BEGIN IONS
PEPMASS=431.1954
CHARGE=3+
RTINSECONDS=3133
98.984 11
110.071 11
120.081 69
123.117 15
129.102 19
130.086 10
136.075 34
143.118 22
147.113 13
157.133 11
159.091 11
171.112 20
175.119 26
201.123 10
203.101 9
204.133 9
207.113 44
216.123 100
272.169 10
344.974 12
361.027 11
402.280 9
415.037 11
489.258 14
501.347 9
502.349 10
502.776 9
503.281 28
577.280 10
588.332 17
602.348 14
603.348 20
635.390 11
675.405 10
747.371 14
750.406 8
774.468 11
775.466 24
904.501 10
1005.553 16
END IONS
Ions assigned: 147.113 y1; 204.133 y2; 129.102 y1-H2O; 130.086 y1-NH3; 207.113 a2; 110.071 imm H; 120.081 imm F; 136.075 imm Y
Rank 1: SFFGDSHFYGK
How sure: tentative, 60%

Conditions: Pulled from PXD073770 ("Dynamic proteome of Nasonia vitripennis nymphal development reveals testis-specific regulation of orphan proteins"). Species of origin: Nasonia vitripennis. Enzymatic digestion was performed using trypsin. Source instrument: Q Exactive HF.